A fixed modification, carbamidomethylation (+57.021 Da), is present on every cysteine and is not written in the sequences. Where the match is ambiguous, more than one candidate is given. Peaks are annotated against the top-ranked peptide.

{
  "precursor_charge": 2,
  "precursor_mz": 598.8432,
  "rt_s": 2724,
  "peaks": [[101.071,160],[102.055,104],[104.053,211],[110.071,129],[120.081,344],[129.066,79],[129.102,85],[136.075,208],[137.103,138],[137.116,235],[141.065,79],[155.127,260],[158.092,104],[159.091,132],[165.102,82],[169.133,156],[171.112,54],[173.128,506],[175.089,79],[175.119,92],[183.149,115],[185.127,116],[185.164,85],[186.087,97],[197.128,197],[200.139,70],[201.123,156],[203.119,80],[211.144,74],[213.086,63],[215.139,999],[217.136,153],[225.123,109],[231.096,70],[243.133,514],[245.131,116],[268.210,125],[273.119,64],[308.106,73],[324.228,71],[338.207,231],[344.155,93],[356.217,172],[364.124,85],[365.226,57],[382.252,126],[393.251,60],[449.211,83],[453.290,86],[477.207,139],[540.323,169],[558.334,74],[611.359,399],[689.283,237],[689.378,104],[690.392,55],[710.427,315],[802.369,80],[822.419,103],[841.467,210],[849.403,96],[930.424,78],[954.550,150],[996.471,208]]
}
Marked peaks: 155.127 y1, 268.210 y2, 382.252 y3, 453.290 y4, 540.323 y5, 611.359 y6, 710.427 y7, 841.467 y8, 954.550 y9, 243.133 b2, 356.217 b3, 137.116 y1-H2O, 365.226 y3-NH3, 225.123 b2-H2O, 338.207 b3-H2O, 102.055 a1, 215.139 a2, 158.092 int. AN-CO, 171.112 int. VA, 186.087 int. AN, 217.136 int. LM-CO, 245.131 int. LM, 273.119 int. SAN, 344.155 int. ASAN, 104.053 imm. M
Assignment: EILMVASANIK(+8)
Probability correct: 99%
Calculated monoisotopic mass: 1195.6726 Da | Precursor error: -0.6 ppm | Bond coverage: 9 of 10 | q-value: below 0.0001 | Protein: DNA-directed RNA polymerase I subunit RPA1 (POLR1A, O95602) | Location: 1250-1260 | Neutral mass: 1195.672 Da | Residues the ladder does not order: E1-I2

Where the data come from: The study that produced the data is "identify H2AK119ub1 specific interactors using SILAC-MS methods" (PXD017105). The sample analysed here came from Homo sapiens. Experimental condition: strain: HEK293T; material: nuclear extract pull-down; extract: mononucleosome pull-down, in-gel digest; bait: H2AK119ub1 mononucleosome and unmodified H2A mononucleosome mixed. Enzyme used for proteolysis: trypsin. Measured on Q Exactive (HCD).